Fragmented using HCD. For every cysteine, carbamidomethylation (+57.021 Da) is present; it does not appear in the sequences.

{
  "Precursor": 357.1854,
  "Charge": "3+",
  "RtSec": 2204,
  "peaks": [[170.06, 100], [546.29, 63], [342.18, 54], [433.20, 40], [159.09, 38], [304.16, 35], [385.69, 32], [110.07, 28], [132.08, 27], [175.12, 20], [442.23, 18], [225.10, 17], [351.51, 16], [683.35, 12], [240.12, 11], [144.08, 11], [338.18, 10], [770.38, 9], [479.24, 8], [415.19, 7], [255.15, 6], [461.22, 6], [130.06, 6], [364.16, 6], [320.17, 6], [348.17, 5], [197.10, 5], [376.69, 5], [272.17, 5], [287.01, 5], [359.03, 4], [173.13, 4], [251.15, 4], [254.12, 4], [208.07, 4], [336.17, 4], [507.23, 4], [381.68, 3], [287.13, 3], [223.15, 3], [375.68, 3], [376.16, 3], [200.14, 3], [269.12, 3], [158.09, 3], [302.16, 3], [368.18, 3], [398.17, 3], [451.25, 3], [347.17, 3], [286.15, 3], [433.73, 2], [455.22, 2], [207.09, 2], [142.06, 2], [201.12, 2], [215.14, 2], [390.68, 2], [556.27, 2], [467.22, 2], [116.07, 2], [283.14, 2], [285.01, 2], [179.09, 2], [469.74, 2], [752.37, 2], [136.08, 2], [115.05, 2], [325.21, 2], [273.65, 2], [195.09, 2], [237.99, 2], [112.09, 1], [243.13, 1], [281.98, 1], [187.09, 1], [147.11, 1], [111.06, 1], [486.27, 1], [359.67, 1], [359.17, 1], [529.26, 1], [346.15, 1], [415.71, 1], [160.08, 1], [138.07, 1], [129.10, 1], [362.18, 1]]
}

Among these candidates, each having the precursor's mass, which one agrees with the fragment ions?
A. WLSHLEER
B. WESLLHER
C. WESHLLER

The answer is A.

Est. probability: 99%
Fragment matches:
175.12	y1
304.16	y2
433.20	y3
546.29	y4
273.65	y4++
683.35	y5
342.18	y5++
770.38	y6
385.69	y6++
442.23	y7++
158.09	y1-NH3
286.15	y2-H2O
287.13	y2-NH3
415.19	y3-H2O
529.26	y4-NH3
752.37	y6-H2O
376.69	y6-H2O++
272.17	a2
351.51	p-NH3+++
173.13	int(LS-CO)
197.10	int(SH-CO)
201.12	int(LS)
207.09	int(SH-H2O)
215.14	int(LE-CO)
223.15	int(HL-CO)
225.10	int(SH)
243.13	int(LE)
251.15	int(HL)
320.17	int(LSH-H2O)
338.18	int(LSH)
467.22	int(SHLE)
110.07	Imm-H
112.09	Imm-R-NH3
159.09	Imm-W